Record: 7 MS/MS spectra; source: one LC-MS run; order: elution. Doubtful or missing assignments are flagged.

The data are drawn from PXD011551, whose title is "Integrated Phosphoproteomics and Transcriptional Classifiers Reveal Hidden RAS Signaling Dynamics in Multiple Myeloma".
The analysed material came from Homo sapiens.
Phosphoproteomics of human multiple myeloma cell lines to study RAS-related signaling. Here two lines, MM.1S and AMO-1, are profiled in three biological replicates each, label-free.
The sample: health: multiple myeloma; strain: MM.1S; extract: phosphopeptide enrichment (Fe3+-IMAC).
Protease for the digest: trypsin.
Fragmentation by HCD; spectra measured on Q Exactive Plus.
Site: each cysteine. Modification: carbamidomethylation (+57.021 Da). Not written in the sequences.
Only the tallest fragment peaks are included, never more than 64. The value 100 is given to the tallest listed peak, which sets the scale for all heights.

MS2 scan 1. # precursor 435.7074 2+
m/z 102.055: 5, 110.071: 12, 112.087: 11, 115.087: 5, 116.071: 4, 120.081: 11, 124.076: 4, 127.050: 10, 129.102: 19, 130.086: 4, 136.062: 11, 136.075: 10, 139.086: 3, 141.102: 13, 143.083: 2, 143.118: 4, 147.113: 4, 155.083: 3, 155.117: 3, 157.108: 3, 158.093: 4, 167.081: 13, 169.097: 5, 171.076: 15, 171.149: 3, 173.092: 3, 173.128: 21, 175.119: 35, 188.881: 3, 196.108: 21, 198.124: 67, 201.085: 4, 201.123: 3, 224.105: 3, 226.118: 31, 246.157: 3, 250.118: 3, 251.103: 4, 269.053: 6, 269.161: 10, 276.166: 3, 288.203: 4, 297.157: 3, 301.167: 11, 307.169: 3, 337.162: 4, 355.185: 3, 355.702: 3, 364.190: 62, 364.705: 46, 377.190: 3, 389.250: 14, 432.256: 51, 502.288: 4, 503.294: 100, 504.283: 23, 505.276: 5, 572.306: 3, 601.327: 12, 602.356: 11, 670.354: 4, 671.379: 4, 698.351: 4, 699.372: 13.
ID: TS[Phospho]VAGTVR (90%); T[Phospho]SVAGTVR (10%)
Localization is not certain.
Monoisotopic mass: 869.4008 Da
Bonds covered: 4 of 7
Assignments under the best match:
503.294	y5
432.256	y4
175.119	y1
171.076	b2-98
112.087	imm(R-17)
602.356	y6
269.053	b2
158.093	y1-17
671.379	y7-98
157.108	y1-18

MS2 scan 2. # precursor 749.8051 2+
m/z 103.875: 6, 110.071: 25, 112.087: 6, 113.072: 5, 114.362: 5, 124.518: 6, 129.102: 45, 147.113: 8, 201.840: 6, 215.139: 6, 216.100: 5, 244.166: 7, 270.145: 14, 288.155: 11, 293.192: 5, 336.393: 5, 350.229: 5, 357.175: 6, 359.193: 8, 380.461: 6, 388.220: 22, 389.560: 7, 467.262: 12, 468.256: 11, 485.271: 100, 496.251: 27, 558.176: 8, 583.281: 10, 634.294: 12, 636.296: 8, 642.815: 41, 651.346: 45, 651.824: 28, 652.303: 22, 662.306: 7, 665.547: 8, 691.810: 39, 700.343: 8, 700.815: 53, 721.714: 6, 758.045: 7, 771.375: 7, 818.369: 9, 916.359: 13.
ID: SSIAHSS[Phospho]PS[Phospho]PPGSK (95%)
Monoisotopic mass: 1497.5902 Da
Bonds covered: 7 of 13
Assignments:
485.271	y5
700.815	precursor-98(2+)
129.102	y1-18
651.346	y7-98
496.251	b5
110.071	imm(H)
652.303	b7-98
388.220	y4
270.145	b3-18
916.359	b9-98
467.262	y5-18
468.256	a5
288.155	b3
583.281	b6
147.113	y1
359.193	b4

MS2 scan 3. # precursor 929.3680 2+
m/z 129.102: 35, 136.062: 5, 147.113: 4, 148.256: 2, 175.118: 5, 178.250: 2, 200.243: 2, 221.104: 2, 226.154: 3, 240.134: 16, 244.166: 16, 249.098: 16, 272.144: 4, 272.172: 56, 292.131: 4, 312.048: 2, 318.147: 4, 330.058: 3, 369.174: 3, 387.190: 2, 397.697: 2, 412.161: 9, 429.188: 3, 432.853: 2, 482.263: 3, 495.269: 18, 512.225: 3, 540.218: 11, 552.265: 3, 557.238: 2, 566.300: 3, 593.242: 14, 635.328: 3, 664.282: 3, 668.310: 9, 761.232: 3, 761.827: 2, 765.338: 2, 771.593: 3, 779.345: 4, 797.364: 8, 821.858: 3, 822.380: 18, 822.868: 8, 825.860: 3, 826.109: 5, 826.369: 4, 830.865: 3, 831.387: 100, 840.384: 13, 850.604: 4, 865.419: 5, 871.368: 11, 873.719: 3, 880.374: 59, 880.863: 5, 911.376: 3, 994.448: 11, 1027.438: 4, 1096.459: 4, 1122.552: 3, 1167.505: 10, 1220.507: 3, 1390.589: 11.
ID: [Gln->pyro-Glu]-QHYQKETES[Phospho]APGS[Phospho]PR (85%); [Gln->pyro-Glu]-QHYQKET[Phospho]ESAPGS[Phospho]PR (10%)
Localization is not certain.
Monoisotopic mass: 1856.7132 Da
Bonds covered: 10 of 14
Assignments under the best match:
880.374	precursor-98(2+)
272.172	y2
495.269	y5-98
249.098	b2
593.242	y5
540.218	b4
1167.505	b10-98
668.310	b5
412.161	b3
797.364	b6
175.118	y1
1027.438	b8
1096.459	b9-98
779.345	b6-18
292.131	internal YQ
512.225	a4
429.188	internal HYQ
566.300	y6-98
664.282	y6
221.104	a2

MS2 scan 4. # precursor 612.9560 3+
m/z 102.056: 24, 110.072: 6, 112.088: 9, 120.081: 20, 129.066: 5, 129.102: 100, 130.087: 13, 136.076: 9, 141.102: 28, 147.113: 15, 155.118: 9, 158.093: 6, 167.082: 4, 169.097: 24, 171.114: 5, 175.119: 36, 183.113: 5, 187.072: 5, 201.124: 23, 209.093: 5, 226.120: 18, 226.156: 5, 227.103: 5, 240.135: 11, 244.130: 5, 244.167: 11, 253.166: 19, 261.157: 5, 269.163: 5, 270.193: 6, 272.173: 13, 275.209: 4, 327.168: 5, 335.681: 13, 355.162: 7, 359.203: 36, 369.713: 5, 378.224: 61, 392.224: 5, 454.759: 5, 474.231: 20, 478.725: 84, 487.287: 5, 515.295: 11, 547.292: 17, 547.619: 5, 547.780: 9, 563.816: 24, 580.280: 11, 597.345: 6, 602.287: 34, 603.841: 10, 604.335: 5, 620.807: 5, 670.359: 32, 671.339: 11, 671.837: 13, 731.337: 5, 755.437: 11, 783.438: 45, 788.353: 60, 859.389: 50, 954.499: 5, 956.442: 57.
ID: KLSSANS[Phospho]LPAGEQDSPR (75%); KLSS[Phospho]ANSLPAGEQDSPR (10%); KLS[Phospho]SANSLPAGEQDSPR (10%)
Localization is not certain.
Assignments under the best match:
478.725	y9(2+)
788.353	y7
956.442	y9
859.389	y8
783.438	b8-98
175.119	y1
359.203	y3
602.287	y5
141.102	internal PA-28
169.097	internal PA
102.056	imm(E)
201.124	internal LS
474.231	y4
226.120	internal PAG
335.681	b7-98(2+)
272.173	y2
112.088	imm(R-17)
355.162	internal PAGE
158.093	y1-17
392.224	b8-98(2+)
183.113	internal LS-18
731.337	y6
129.066	internal AG
187.072	internal GE
487.287	b5

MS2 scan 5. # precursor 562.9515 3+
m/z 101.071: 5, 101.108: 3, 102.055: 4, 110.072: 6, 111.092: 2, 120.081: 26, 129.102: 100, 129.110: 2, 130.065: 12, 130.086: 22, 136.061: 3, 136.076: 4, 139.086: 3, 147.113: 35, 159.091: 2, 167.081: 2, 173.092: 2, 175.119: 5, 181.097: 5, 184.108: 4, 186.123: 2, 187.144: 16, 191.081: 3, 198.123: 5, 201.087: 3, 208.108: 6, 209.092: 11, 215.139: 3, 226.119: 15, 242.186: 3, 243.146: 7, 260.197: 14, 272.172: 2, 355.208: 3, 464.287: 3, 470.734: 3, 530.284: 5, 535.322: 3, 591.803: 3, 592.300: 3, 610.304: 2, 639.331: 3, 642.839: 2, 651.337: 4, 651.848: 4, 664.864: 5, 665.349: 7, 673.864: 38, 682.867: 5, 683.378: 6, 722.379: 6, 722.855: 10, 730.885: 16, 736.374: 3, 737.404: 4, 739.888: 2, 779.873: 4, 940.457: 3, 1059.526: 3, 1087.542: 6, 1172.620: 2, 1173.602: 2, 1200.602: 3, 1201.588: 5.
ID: KNPTRWS[Phospho]TTAGFLK (40%); KNPTRWST[Phospho]TAGFLK (25%); KNPTRWSTT[Phospho]AGFLK (20%); KNPT[Phospho]RWSTTAGFLK (10%)
Localization is not certain.
Assignments under the best match:
129.102	y1-18
673.864	y12-98(2+)
147.113	y1
120.081	imm(F)
130.086	y1-17
730.885	y13-98(2+)
226.119	b2-17
260.197	y2
722.855	y12(2+)
243.146	b2
530.284	precursor-98(3+)
779.873	y13(2+)
592.300	b11-98(2+) iso1
101.108	a1
242.186	y2-18
591.803	b11-98(2+)
535.322	y5
464.287	y4
355.208	internal PTR
159.091	imm(W)
173.092	internal TA

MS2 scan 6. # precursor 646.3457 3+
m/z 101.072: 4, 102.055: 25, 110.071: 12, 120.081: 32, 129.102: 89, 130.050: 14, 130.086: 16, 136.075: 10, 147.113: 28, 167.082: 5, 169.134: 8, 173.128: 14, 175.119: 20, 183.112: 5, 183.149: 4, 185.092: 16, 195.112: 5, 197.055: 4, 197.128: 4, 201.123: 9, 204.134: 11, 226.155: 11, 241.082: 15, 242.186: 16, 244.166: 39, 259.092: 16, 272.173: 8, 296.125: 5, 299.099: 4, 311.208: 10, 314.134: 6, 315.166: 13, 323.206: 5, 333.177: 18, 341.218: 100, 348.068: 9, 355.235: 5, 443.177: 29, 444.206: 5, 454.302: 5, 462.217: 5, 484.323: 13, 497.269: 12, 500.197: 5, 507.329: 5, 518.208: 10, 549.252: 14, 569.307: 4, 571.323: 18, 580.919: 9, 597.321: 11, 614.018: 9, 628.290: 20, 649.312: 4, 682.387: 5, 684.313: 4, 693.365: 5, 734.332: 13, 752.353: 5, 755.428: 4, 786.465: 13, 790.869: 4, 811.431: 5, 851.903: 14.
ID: KIS[Phospho]PVKFSNTDSVLPPK (90%)
Monoisotopic mass: 1936.0071 Da
Bonds covered: 7 of 16
Assignments:
341.218	y3
129.102	y1-18
244.166	y2
120.081	imm(F)
147.113	y1
130.086	y1-17
242.186	b2
226.155	y2-18
311.208	b3-98
323.206	y3-18
507.329	b5-98
454.302	y4
684.313	b12-17(2+)
649.312	b11(2+)
755.428	y7

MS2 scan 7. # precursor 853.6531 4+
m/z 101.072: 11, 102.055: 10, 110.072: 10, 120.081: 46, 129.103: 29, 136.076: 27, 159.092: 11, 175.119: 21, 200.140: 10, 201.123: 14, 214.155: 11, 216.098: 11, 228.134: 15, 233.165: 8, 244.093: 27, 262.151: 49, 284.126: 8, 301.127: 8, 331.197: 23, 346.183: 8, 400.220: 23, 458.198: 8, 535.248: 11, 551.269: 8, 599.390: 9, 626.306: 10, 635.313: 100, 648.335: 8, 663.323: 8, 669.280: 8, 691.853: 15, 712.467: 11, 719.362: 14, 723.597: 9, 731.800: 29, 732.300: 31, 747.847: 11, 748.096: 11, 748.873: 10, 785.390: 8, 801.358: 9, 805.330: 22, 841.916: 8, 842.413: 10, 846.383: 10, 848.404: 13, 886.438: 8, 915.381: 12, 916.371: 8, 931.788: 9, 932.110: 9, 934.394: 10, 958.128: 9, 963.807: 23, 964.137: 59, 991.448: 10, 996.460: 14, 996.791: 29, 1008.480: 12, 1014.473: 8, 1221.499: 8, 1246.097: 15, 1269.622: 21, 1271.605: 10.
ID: KKASALLFSS[Phospho]DEEDQWNIPASQTHLASDSR (50%); KKASALLFS[Phospho]SDEEDQWNIPASQTHLASDSR (45%)
Localization is not certain.
Assignments under the best match:
635.313	y12(2+)
262.151	y2
120.081	imm(F)
129.103	b2(2+)
175.119	y1
1269.622	y12
691.853	y13(2+)
101.072	imm(Q)
159.092	imm(W)
535.248	y5
712.467	b7
842.413	y15(2+) iso1
102.055	imm(E)
110.072	imm(H)
626.306	y12-18(2+)
748.873	y14(2+)
599.390	b6
801.358	b14(2+)
551.269	y10(2+)
785.390	y7
886.438	y8
841.916	y15(2+)
648.335	y6